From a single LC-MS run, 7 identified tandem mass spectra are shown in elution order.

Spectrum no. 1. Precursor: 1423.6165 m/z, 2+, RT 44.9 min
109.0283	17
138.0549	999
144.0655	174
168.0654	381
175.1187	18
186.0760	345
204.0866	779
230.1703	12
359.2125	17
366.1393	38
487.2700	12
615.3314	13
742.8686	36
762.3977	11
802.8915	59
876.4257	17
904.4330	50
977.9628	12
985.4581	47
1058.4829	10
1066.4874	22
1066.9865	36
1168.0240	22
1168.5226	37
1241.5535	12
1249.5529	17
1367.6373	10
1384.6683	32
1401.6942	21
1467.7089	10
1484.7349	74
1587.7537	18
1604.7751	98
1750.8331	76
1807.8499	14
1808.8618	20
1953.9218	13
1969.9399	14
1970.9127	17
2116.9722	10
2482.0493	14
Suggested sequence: [TMT6plex]-EQQFN[Glycan:HexNAc4Hex3Fuc1]STYR, probability 90%
Calculated mass: 2845.2226 Da
Peak annotations: 138.0549 = oxonium HexNAc fragment, 144.0655 = oxonium HexNAc fragment, 168.0654 = oxonium HexNAc-2H2O, 175.1187 = y1, 186.0760 = oxonium HexNAc-H2O, 204.0866 = oxonium HexNAc, 230.1703 = tag ion, 359.2125 = b1, 366.1393 = oxonium HexHexNAc, 487.2700 = b2, 615.3314 = b3, 762.3977 = b4, 802.8915 = Y1++, 904.4330 = Y2++, 985.4581 = Y3++, 1066.4874 = Y4++, 1066.9865 = Y4++ isotope, 1401.6942 = Y0, 1604.7751 = Y1, 1750.8331 = Y1+Fuc, 1807.8499 = Y2, 1808.8618 = Y2 isotope, 1953.9218 = Y2+Fuc

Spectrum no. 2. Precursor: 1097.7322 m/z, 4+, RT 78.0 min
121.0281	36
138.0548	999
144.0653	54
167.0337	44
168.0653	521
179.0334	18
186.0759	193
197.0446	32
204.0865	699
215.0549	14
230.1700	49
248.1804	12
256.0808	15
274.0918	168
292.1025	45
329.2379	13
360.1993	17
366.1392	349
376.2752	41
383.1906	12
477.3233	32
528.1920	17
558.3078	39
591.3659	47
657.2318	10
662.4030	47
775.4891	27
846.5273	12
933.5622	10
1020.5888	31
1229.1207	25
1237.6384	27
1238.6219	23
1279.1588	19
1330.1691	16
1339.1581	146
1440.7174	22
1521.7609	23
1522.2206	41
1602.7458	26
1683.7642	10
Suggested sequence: [TMT6plex]-VNDFN[Glycan:HexNAc4Hex5NeuAc1]C[Carbamidomethyl]TTSSVSSALANTK[TMT6plex], probability 90%
Calculated mass: 4386.9295 Da
Peak annotations: 138.0548 = oxonium HexNAc fragment, 144.0653 = oxonium HexNAc fragment, 168.0653 = oxonium HexNAc-2H2O, 186.0759 = oxonium HexNAc-H2O, 204.0865 = oxonium HexNAc, 230.1700 = tag ion, 274.0918 = oxonium NeuAc-H2O, 292.1025 = oxonium NeuAc, 329.2379 = b1, 366.1392 = oxonium HexHexNAc, 376.2752 = y1, 477.3233 = y2, 528.1920 = oxonium Hex2HexNAc, 558.3078 = b3, 591.3659 = y3, 657.2318 = oxonium HexHexNAcNeuAc, 662.4030 = y4, 775.4891 = y5, 846.5273 = y6, 933.5622 = y7, 1020.5888 = y8, 1237.6384 = Y0++, 1440.7174 = Y2++

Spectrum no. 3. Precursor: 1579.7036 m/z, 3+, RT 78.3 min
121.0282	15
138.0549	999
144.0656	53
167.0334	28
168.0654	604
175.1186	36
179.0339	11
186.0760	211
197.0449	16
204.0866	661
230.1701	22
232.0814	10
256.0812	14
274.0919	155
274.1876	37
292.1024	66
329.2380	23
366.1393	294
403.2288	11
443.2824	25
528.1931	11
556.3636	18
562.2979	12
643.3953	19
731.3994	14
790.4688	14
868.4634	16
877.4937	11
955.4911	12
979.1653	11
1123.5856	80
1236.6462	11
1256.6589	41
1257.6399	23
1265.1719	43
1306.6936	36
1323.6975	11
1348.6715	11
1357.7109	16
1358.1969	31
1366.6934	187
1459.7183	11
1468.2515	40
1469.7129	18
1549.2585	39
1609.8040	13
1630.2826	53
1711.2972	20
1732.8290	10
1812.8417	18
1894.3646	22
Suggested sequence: [TMT6plex]-VNLSFSSNQSLPASHTNLEVR carrying about 2206 Da of N-glycan of unsettled composition, taking the precursor as the M+2 isotope peak, probability 90%
Peak annotations: 138.0549 = oxonium HexNAc fragment, 144.0656 = oxonium HexNAc fragment, 168.0654 = oxonium HexNAc-2H2O, 175.1186 = y1, 186.0760 = oxonium HexNAc-H2O, 204.0866 = oxonium HexNAc, 230.1701 = tag ion, 274.0919 = oxonium NeuAc-H2O, 274.1876 = y2, 292.1024 = oxonium NeuAc, 329.2380 = b1, 366.1393 = oxonium HexHexNAc, 403.2288 = y3, 443.2824 = b2, 528.1931 = oxonium Hex2HexNAc, 556.3636 = b3, 562.2979 = y10++, 643.3953 = b4, 731.3994 = y6, 790.4688 = b5, 868.4634 = y7, 877.4937 = b6, 955.4911 = y8, 979.1653 = Y2+++, 1123.5856 = y10, 1265.1719 = Y0++, 1323.6975 = y12, 1366.6934 = Y1++, 1468.2515 = Y2++, 1549.2585 = Y3++, 1630.2826 = Y4++, 1711.2972 = Y5++

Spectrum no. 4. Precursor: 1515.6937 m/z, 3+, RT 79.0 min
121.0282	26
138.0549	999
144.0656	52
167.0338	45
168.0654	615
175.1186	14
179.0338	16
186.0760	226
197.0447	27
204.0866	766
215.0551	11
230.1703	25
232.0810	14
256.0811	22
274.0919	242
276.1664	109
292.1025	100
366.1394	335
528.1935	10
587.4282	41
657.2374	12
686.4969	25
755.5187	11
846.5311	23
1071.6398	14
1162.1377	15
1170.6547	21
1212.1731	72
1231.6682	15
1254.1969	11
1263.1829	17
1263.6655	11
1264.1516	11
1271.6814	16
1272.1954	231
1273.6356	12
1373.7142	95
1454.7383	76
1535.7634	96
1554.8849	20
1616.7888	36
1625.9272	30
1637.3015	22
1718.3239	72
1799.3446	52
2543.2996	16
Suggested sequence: [TMT6plex]-K[TMT6plex]VC[Carbamidomethyl]PQC[Carbamidomethyl]PLLAPLN[Glycan:HexNAc4Hex5NeuAc2]DTR, probability 90%
Calculated mass: 4544.0584 Da
Peak annotations: 138.0549 = oxonium HexNAc fragment, 144.0656 = oxonium HexNAc fragment, 168.0654 = oxonium HexNAc-2H2O, 175.1186 = y1, 186.0760 = oxonium HexNAc-H2O, 204.0866 = oxonium HexNAc, 230.1703 = tag ion, 274.0919 = oxonium NeuAc-H2O, 276.1664 = y2, 292.1025 = oxonium NeuAc, 366.1394 = oxonium HexHexNAc, 528.1935 = oxonium Hex2HexNAc, 587.4282 = b1, 657.2374 = oxonium HexHexNAcNeuAc, 686.4969 = b2, 846.5311 = b3, 1071.6398 = b5, 1170.6547 = Y0++, 1231.6682 = b6, 1272.1954 = Y1++, 1554.8849 = b9, 1625.9272 = b10

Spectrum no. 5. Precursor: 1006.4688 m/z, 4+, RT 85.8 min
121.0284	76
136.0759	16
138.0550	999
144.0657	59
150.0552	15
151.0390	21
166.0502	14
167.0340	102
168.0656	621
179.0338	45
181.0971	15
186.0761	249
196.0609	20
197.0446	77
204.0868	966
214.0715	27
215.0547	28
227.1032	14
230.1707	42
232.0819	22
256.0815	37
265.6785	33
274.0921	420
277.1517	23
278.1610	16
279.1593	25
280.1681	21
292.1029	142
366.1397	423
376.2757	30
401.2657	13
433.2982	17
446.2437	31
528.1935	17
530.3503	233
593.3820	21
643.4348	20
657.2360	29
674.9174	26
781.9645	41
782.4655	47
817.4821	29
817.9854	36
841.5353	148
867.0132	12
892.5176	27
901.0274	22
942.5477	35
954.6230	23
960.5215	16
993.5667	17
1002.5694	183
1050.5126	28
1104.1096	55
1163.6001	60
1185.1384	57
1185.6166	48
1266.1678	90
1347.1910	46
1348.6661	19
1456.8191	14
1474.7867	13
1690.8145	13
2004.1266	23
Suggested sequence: [TMT6plex]-TDNSTVIPTLPGK[TMT6plex] plus an N-glycan near 2222 Da; its composition is open, probability 90%
Peak annotations: 138.0550 = oxonium HexNAc fragment, 144.0657 = oxonium HexNAc fragment, 168.0656 = oxonium HexNAc-2H2O, 186.0761 = oxonium HexNAc-H2O, 204.0868 = oxonium HexNAc, 230.1707 = tag ion, 265.6785 = y3++, 274.0921 = oxonium NeuAc-H2O, 292.1029 = oxonium NeuAc, 366.1397 = oxonium HexHexNAc, 376.2757 = y1, 433.2982 = y2, 446.2437 = b2, 528.1935 = oxonium Hex2HexNAc, 530.3503 = y3, 643.4348 = y4, 657.2360 = oxonium HexHexNAcNeuAc, 841.5353 = y6, 901.0274 = Y0++, 954.6230 = y7, 960.5215 = b7, 1002.5694 = Y1++, 1104.1096 = Y2++, 1185.1384 = Y3++, 1266.1678 = Y4++, 1347.1910 = Y5++, 2004.1266 = Y1

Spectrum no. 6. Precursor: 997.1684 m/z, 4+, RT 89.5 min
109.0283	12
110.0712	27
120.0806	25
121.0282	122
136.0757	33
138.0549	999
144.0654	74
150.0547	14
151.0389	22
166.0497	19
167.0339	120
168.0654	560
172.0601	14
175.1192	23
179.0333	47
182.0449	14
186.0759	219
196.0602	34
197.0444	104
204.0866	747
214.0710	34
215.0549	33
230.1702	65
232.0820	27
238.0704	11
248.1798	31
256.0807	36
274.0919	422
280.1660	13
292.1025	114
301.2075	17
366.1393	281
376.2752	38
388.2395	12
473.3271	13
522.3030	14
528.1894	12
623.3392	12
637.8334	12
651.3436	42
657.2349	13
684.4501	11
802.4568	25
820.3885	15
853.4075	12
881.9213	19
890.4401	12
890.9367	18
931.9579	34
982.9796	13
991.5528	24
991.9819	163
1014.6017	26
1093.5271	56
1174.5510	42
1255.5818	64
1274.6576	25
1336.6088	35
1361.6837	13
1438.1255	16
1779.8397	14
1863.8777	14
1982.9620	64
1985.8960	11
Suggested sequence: [TMT6plex]-ASYYN[Glycan:HexNAc4Hex5NeuAc2]VSDEISFR as its M+1 isotope, probability 90%
Calculated mass: 3983.6403 Da
Peak annotations: 120.0806 = imm. F, 136.0757 = imm. Y, 138.0549 = oxonium HexNAc fragment, 144.0654 = oxonium HexNAc fragment, 168.0654 = oxonium HexNAc-2H2O, 175.1192 = y1, 186.0759 = oxonium HexNAc-H2O, 204.0866 = oxonium HexNAc, 230.1702 = tag ion, 274.0919 = oxonium NeuAc-H2O, 292.1025 = oxonium NeuAc, 301.2075 = b1, 366.1393 = oxonium HexHexNAc, 388.2395 = b2, 522.3030 = y4, 528.1894 = oxonium Hex2HexNAc, 651.3436 = y5, 657.2349 = oxonium HexHexNAcNeuAc, 853.4075 = y7, 890.4401 = Y0++, 890.9367 = Y0++ isotope, 991.9819 = Y1++, 1093.5271 = Y2++, 1174.5510 = Y3++, 1255.5818 = Y4++, 1336.6088 = Y5++, 1982.9620 = Y1

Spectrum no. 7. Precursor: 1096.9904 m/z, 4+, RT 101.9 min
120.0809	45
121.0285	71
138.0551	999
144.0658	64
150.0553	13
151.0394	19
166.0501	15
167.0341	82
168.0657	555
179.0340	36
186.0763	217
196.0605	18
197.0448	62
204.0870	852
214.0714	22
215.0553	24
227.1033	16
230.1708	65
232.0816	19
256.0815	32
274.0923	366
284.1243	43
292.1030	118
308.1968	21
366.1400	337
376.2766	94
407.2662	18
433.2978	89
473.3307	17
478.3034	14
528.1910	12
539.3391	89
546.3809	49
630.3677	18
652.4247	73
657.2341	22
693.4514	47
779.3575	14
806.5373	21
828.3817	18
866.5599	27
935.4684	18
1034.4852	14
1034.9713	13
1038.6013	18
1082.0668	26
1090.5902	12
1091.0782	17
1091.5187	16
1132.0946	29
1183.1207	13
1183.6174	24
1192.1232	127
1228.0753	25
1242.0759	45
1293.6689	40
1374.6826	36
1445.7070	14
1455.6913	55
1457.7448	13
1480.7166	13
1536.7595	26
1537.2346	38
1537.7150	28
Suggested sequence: [TMT6plex]-NNC[Carbamidomethyl]TYFLGDTILYK[TMT6plex] + an N-glycan of composition HexNAc4Hex5NeuAc2 (+2204.772 Da) (site open), probability 90%
Peak annotations: 120.0809 = imm. F, 138.0551 = oxonium HexNAc fragment, 144.0658 = oxonium HexNAc fragment, 168.0657 = oxonium HexNAc-2H2O, 186.0763 = oxonium HexNAc-H2O, 204.0870 = oxonium HexNAc, 230.1708 = tag ion, 274.0923 = oxonium NeuAc-H2O, 292.1030 = oxonium NeuAc, 366.1400 = oxonium HexHexNAc, 376.2766 = y1, 528.1910 = oxonium Hex2HexNAc, 539.3391 = y2, 652.4247 = y3, 657.2341 = oxonium HexHexNAcNeuAc, 866.5599 = y5, 1038.6013 = y7, 1090.5902 = Y0++, 1192.1232 = Y1++, 1293.6689 = Y2++, 1374.6826 = Y3++

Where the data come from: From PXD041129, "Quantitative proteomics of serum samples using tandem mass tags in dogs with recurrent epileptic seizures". Source organism: Canis lupus. Sample details: material: serum. Digestion protease: trypsin. Source instrument: Q Exactive.